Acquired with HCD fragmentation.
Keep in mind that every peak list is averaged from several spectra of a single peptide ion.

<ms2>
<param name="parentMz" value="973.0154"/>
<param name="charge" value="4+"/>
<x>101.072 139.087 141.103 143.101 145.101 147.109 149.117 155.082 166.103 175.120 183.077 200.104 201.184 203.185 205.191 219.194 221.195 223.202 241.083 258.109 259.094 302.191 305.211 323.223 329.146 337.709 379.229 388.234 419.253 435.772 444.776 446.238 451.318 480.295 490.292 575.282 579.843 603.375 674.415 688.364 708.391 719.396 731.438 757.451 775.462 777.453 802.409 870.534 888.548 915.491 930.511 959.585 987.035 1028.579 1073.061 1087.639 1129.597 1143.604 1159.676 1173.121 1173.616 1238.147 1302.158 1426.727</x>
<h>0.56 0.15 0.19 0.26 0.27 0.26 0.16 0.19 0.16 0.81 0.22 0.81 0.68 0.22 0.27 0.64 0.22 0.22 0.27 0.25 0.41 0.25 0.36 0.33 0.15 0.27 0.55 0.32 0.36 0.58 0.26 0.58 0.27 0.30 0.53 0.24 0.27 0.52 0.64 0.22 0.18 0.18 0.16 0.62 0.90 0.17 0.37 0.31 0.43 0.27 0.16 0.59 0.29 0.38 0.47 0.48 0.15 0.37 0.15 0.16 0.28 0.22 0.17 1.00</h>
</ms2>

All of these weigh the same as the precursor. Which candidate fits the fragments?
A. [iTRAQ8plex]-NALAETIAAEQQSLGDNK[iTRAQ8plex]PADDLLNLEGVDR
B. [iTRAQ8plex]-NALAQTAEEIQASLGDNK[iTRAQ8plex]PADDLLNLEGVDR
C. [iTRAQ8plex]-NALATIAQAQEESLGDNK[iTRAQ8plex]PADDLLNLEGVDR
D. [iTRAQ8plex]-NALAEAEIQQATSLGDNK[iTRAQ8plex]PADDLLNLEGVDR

Candidate C. Matched ions (b and y): 18 for A, 17 for B, 22 for C and 17 for D.

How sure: 0.99
Annotated peaks: imm(Q) = 101.072, y1 = 175.120, int AQ = 200.104, int EE-H2O = 241.083, int QE = 258.109, int EE = 259.094, intact tag = 305.211, int AQE = 329.146, b1 = 419.253, y4 = 446.238, b2 = 490.292, y5 = 575.282, b3 = 603.375, b4 = 674.415, y6 = 688.364, int GDNK[iTRAQ8plex] = 719.396, b5-H2O = 757.451, b5 = 775.462, y7 = 802.409, b6-H2O = 870.534, b6 = 888.548, y8 = 915.491, b7 = 959.585, y15++ = 987.035, y9 = 1028.579, y17++ = 1073.061, b8 = 1087.639, y18++ = 1129.597, y10 = 1143.604, y19++ = 1173.121, y19++ iso1 = 1173.616, y21++ = 1302.158, y13 = 1426.727